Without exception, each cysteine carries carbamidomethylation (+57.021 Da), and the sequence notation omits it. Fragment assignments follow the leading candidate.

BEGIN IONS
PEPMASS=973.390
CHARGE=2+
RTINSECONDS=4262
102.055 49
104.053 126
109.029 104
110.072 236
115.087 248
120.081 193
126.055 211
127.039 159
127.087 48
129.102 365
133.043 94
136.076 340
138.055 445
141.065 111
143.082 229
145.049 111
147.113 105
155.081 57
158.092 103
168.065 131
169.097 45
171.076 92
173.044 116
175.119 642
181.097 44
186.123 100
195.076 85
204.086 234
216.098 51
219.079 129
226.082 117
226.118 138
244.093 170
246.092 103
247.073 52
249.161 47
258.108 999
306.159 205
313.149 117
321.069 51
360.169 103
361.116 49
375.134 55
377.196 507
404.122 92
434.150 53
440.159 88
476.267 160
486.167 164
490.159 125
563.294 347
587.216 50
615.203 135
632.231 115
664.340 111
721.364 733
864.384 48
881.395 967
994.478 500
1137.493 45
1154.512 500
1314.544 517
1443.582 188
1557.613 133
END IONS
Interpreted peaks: E immonium (102.06), M immonium (104.05), a2 (115.09), C(cam) immonium (133.04), b2 (143.08), y1-17 (158.09), y1 (175.12), int. NE-28 (216.10), int. DM-28 (219.08), int. NE-18 (226.08), int. NE (244.09), int. MN (246.09), int. DM (247.07), b3 (258.11), y2 (306.16), int. CC (321.07), y3-17 (360.17), int. DMN (361.12), int. MNE (375.13), y3 (377.20), int. NEC (404.12), int. CCL (434.15), y4 (476.27), b5-17 (486.17), int. DMNE (490.16), y5 (563.29), b6-17 (615.20), b6 (632.23), y6 (664.34), y7 (721.36), y8 (881.40), y9 (994.48), y10-17 (1137.49), y10 (1154.51), y11 (1314.54), y12 (1443.58), y13 (1557.61)
Sequences that fit:
* AADMNECCLCGTSVAMR, probability 99%
Modified residues: only the fixed ones | Protein: Placenta-specific gene 8 protein (PLAC8, Q9NZF1) | Protein positions: 55-71 | Neutral mass: 1944.765 Da

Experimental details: Derived from Homo sapiens. Fragmentation | HCD.